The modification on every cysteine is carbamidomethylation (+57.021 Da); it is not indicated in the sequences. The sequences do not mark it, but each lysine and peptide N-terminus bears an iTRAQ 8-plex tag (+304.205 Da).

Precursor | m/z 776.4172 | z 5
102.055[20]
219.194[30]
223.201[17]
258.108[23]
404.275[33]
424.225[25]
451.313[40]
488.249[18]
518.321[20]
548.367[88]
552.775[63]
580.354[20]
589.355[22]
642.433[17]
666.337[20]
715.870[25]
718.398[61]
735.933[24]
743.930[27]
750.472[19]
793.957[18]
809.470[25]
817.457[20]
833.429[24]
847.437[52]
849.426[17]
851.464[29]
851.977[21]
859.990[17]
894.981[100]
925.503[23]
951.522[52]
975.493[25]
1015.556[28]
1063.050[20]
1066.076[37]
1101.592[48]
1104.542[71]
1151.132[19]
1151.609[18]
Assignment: VNAEEQEIGGVFVATQLSDTDM[+15.9949]GSKVPK (secure)
Formula: C147[13C]21H277N42[15N]3O56S | Calculated monoisotopic mass: 3877.0547 Da | Error: -1.3 ppm | Share of listed intensity explained: 63% | Backbone bonds with an ion: 17 of 27 | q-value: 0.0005 | Precursor neutral mass: 3877.050 Da
Peak annotations:
y1: 451.313
y2: 548.367
y9(2+): 793.957
y10(2+): 851.464
y11(2+): 894.981
y12(2+): 951.522
y13(2+): 1015.556
y14(2+): 1066.076
y15(2+): 1101.592
y16(2+): 1151.132
y21(3+): 925.503
b1: 404.275
b2: 518.321
b3: 589.355
b4: 718.398
b5: 847.437
b6: 975.493
b7: 1104.542
int. EQ: 258.108
imm. E: 102.055

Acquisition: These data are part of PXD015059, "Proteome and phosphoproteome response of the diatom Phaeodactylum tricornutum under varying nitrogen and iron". This sample is of Phaeodactylum tricornutum origin. Protein digestion was performed with trypsin. These spectra were measured on LTQ Orbitrap Velos.